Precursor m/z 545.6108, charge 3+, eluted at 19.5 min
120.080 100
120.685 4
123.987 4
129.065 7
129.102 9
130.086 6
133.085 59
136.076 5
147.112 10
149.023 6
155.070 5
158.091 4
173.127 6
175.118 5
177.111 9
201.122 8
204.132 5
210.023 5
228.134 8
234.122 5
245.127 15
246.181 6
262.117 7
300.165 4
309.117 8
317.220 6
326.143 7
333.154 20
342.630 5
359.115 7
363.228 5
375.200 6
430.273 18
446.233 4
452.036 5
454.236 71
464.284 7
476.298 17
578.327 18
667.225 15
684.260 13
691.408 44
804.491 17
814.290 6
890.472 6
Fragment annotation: 120.080 = imm. F; 129.065 = b(2); 129.102 = y(1)-H2O; 130.086 = y(1)-NH3; 147.112 = y(1); 228.134 = int(IN); 234.122 = int(NF-CO); 246.181 = y(2); 262.117 = int(NF); 317.220 = y(3); 326.143 = int(PNN); 333.154 = int(NFA); 359.115 = b(4); 375.200 = int(NFL); 464.284 = y(4); 578.327 = y(5); 667.225 = b(7)-NH3; 684.260 = b(7); 691.408 = y(6); 804.491 = y(7); 814.290 = b(8)-NH3
Proposed sequence: AGDDPNNFLINFAVK (prob. 0.99)
PTMs: none
Elemental formula: C74H111N19O23
Theoretical neutral mass: 1633.8100 Da
Precursor mass error: +0.3 ppm
Share of listed intensity explained: 53%
Backbone bonds with an ion: 10 of 14
Source protein: Protein VASP homolog (vasp, Q5TJ65)

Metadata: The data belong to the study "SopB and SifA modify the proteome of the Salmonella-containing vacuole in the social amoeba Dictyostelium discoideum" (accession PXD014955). Species in the dataset: Dictyostelium discoideum and Salmonella enterica subsp. enterica serovar Typhimurium str. 14028S. Recorded for this sample: fraction: gel slice 5. Enzyme: trypsin. Data were collected with HCD fragmentation on Q Exactive.